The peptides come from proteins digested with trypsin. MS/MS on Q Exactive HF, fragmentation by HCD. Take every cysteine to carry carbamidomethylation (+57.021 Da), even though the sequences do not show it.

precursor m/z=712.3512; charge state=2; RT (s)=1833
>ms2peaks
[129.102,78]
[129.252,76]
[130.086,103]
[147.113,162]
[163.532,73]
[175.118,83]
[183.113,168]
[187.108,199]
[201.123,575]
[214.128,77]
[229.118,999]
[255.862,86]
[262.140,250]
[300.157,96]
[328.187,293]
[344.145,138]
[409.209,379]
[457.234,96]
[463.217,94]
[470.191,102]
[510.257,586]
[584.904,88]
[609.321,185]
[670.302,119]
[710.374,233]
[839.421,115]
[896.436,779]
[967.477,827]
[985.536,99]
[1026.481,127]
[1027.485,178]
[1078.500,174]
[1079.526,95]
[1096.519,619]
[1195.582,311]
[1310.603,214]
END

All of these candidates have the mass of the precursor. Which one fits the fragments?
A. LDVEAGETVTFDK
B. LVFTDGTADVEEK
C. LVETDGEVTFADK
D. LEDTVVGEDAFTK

Best fit: A
Count the b and y ions that match: 15 for A, 2 for B, 3 for C and 2 for D.

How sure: 99%
Annotated peaks: 147.11 -> y1, 262.14 -> y2, 409.21 -> y3, 510.26 -> y4, 609.32 -> y5, 710.37 -> y6, 839.42 -> y7, 896.44 -> y8, 967.48 -> y9, 1096.52 -> y10, 1195.58 -> y11, 1310.60 -> y12, 229.12 -> b2, 328.19 -> b3, 457.23 -> b4, 129.10 -> y1-18, 130.09 -> y1-17, 1078.50 -> y10-18, 201.12 -> a2, 300.16 -> int. VEA, 344.15 -> int. DVE, 463.22 -> int. VTFD